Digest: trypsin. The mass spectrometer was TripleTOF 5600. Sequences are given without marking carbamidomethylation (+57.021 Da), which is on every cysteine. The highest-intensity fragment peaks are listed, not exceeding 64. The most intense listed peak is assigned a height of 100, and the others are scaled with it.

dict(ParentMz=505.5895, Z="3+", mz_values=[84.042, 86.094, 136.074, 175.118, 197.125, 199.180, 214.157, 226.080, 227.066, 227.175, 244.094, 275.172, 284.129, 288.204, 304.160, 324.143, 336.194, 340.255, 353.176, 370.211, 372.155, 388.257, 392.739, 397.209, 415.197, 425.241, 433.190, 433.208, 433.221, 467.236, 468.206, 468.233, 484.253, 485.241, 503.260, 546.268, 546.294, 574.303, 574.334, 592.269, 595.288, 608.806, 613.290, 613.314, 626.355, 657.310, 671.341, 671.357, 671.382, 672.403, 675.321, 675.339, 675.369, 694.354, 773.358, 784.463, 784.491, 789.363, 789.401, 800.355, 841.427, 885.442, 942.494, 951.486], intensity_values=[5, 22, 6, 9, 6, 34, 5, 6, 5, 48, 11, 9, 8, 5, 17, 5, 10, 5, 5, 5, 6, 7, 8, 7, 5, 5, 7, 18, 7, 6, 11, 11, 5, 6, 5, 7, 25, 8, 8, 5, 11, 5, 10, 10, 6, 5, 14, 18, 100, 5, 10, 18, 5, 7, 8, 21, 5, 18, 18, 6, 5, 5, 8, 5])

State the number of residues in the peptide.
The peptide is 12 residues long.

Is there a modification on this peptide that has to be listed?
None.

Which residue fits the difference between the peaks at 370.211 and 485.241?
Between the peaks lies a gap of 115.030, matching aspartate (D), for which the residue mass is 115.027.

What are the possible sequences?
QIQDQLNELEER (99%)

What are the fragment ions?
L/I immonium at 86.094 | y1 at 175.118 | a2 at 214.157 | y2 at 304.160 | b3-NH3 at 353.176 | b3 at 370.211 | int. QDQ at 372.155 | y3-H2O at 415.197 | y3 at 433.208 | b4-H2O at 467.236 | b4-NH3 at 468.206 | b4 at 485.241 | y4 at 546.294 | b5-H2O at 595.288 | b5 at 613.290 | y5-H2O at 657.310 | y5 at 675.339 | y6 at 789.363 | y7-NH3 at 885.442

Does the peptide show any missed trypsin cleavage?
Missed cleavages: none.

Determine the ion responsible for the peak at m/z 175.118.
The m/z 175.118 peak is y1, meaning the last residue (R), charge 1+.

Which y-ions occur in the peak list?
y1, y2, y3, y4, y5 and y6.